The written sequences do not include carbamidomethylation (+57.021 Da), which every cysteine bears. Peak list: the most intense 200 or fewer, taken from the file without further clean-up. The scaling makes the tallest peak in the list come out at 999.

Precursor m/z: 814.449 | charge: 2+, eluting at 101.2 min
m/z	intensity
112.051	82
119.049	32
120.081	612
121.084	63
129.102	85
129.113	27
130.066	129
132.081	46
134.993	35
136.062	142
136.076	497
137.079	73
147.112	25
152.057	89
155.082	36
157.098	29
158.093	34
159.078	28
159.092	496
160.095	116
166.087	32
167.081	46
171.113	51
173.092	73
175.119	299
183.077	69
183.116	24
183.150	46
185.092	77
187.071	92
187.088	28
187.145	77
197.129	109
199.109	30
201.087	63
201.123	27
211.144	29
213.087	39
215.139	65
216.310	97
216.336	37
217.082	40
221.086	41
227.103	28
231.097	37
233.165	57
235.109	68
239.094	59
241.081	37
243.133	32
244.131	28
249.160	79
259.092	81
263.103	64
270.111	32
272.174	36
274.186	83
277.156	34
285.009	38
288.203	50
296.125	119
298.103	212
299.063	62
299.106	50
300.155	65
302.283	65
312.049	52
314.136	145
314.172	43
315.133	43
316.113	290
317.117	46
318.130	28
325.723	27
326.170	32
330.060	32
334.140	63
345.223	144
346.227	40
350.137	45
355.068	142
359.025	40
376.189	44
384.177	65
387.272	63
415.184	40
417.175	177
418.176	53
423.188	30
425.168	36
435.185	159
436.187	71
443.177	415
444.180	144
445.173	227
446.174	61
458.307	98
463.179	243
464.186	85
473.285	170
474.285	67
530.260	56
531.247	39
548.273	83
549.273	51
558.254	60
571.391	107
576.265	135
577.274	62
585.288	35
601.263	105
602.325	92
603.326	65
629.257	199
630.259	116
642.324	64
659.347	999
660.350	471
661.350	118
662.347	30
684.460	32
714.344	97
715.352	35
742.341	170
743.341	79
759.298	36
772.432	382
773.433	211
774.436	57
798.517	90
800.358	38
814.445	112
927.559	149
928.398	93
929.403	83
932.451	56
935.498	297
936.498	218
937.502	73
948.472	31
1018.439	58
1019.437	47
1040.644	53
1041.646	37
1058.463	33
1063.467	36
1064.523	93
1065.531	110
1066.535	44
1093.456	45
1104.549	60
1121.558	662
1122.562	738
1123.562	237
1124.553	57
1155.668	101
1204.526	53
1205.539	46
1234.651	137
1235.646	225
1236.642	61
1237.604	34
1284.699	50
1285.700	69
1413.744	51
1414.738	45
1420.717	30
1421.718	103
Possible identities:
- LTEEDLENILAIVR (90%)
PTMs: none; Formula: C71H122N18O25; Calculated monoisotopic mass: 1626.8829 Da; Share of listed intensity explained: 10%; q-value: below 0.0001; Neutral mass: 1626.883 Da
Fragment matches: imm R at 129.113; y1-NH3 at 158.093; y1 at 175.119; a2 at 187.145; b2-H2O at 197.129; b2 at 215.139; y2 at 274.186; b3-H2O at 326.170; y3 at 387.272; y4 at 458.307; y5 at 571.391; y7 at 798.517; precursor^2 at 814.445; y8 at 927.559; y9 at 1040.644; y9+i at 1041.646; y10 at 1155.668; y11 at 1284.699; y11+i at 1285.700; y12 at 1413.744; y12+i at 1414.738
Likely interfering peptide: EADFIPSEEWLGEYLGEQGLR [z=3] - b2 at 201.087; y2 at 288.203; b3 at 316.113; y3 at 345.223; b4 at 463.179; y4 at 473.285; b5 at 576.265; y5 at 602.325; y6 at 659.347; y7 at 772.432; y8 at 935.498; b9 at 1018.439; y10 at 1121.558; y12 at 1420.717

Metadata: Organism: Ectocarpus siliculosus. Experimental condition: strain: Ec32; material: histones from isolated nuclei; extract: acid-extracted histones, SDS-PAGE gel band, protease digest. The proteins underwent trypsin digestion. Fragmentation by HCD; spectra measured on Q Exactive HF-X.